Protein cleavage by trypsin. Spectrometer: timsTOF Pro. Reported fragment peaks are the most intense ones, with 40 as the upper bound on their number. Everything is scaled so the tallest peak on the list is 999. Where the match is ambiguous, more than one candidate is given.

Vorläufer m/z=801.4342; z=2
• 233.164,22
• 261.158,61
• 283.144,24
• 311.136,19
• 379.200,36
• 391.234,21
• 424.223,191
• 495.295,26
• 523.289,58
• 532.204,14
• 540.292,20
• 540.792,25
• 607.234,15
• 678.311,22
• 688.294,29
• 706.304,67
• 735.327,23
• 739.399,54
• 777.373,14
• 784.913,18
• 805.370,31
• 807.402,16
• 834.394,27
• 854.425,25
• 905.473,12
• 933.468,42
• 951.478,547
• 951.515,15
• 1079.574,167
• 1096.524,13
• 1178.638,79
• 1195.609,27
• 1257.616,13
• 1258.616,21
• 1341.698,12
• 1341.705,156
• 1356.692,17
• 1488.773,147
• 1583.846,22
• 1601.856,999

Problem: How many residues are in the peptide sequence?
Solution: The peptide is 14 residues long.

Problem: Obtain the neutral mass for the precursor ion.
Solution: 1600.854 Da [(m/z − 1.00728) × 2].

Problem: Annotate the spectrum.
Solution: y7 = 739.399, y8 +D = 854.425, y9 +P = 951.478, y10 +K = 1079.574, y10 2+ = 540.292, y11 +V = 1178.638, y12 +Y = 1341.705, y13 +F = 1488.773, b2 +LF = 261.158, b3 +Y = 424.223, b4 +V = 523.289, b11 = 1257.616, b12 +V = 1356.692, b8-NH3 = 933.468, a2 = 233.164, a4 = 495.295, prec = 1601.856, int. YVK = 391.234, int. PDSYSG = 607.234, y10 2+ M+1 = 540.792

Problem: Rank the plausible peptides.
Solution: LFYVKPDSYSGVVK, 99%